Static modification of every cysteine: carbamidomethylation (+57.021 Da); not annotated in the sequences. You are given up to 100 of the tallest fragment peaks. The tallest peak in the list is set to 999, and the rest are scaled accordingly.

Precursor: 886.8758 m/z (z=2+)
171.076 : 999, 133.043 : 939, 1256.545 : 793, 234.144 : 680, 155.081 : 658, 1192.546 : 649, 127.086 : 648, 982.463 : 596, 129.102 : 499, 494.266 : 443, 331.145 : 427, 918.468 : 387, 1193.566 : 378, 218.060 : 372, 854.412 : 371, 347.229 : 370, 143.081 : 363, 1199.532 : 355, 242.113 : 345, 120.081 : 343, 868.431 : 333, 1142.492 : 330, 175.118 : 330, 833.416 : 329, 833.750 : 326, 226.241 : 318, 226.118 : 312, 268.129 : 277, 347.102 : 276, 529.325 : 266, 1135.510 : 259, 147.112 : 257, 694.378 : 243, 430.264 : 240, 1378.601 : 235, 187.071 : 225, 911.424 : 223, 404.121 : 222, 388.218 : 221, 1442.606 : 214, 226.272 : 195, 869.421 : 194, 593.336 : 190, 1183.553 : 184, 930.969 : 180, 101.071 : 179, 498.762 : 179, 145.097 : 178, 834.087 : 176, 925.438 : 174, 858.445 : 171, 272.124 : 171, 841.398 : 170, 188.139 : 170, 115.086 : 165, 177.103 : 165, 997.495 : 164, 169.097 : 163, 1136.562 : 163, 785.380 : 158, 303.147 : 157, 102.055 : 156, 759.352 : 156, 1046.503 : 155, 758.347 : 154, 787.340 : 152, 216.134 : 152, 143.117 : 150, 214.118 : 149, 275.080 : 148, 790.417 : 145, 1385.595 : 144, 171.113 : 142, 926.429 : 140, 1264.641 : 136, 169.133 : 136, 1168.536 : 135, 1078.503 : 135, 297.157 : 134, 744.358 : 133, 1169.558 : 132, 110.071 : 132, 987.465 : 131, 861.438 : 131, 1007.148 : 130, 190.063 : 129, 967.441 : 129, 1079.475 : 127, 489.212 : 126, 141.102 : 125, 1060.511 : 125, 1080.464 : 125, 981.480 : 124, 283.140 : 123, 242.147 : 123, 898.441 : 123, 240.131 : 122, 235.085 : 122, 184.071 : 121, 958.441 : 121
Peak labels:
147.112  y1+
234.144  y2+
347.229  y3+
494.266  y4+
593.336  y5+
694.378  y6+
854.412  y7+
925.438  y8+
982.463  y9+
1142.492  y10+
1199.532  y11+
1256.545  y12+
1385.595  y13+
1442.606  y14+
171.113  b2+
331.145  b3+
129.102  y1-H2O+
216.134  y2-H2O+
430.264  y4-CH4SO+
790.417  y7-CH4SO+
918.468  y9-CH4SO+
1078.503  y10-CH4SO+
1192.546  y12-CH4SO+
1378.601  y14-CH4SO+
143.117  a2+
303.147  a3+
275.080  internal-GCG
347.102  internal-CGE
404.121  internal-GCGE
102.055  E immonium
133.043  C(cam) immonium
First choice: LGCGEGGCGACTVM[Oxidation]LSK [99%]
Mods: oxidation on M14
Molecular formula: C68H117N21O26S4
Mass error: +0.5 ppm
Explained intensity: 41%
Bonds covered: 15 of 16
Protein match: Xanthine dehydrogenase/oxidase (XDH, P47989)
Residues: 41-57
Taxon: Homo sapiens
Stretches of unproven order: L1-G2

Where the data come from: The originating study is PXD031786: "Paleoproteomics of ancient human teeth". Organism: Homo sapiens. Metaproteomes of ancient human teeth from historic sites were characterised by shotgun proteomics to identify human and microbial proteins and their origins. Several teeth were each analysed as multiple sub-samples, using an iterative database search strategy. Proteins were digested with trypsin. Run on Orbitrap Exploris 480.